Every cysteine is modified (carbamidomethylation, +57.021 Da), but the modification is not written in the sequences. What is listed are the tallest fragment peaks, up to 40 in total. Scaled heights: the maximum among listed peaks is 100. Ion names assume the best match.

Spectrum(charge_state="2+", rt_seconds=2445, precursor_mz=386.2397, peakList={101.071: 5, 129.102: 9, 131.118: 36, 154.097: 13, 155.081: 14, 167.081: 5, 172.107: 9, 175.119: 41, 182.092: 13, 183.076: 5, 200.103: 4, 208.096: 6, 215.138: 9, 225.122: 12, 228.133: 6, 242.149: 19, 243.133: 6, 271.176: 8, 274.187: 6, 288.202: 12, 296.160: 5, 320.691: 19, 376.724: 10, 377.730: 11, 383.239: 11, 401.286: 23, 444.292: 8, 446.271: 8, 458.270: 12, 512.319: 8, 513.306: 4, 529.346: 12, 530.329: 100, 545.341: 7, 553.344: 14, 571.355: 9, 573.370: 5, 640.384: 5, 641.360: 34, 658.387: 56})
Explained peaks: [(175.119, "y1"), (288.202, "y2"), (401.286, "y3"), (530.329, "y4"), (658.387, "y6"), (242.149, "b3"), (271.176, "y2-NH3"), (512.319, "y4-H2O"), (513.306, "y4-NH3"), (641.360, "y6-NH3"), (320.691, "y6-H2O++"), (377.730, "parent-NH3++"), (215.138, "internal EI-CO"), (225.122, "internal EI-H2O"), (243.133, "internal EI")]
Top candidate: LGAEILR, 0.85 or EIGALIR, 0.15
Modifications: none
Elemental formula: C34H62N10O10
Explained intensity: 60%
Bond coverage: 5 of 6
Protein match: HRDC domain-containing protein (AXG93_2556s1170, A0A176VG03)
Organism: Marchantia polymorpha
Precursor neutral mass: 770.465 Da
Order not fixed by the main ion series: G2-A3

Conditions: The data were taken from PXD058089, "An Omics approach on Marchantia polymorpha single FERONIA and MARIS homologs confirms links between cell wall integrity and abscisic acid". The specimen is from Marchantia polymorpha. Sample conditions: run type: fraction series; material: thallus with rhizoids; pooled conditions: Tak-1, Tak-2, Mpfer-1, Mpmri-1; extract: strong cation exchange fractionation; fraction: SCX fraction 8. enzyme=trypsin. Instrument: Q Exactive Plus; fragmentation: HCD.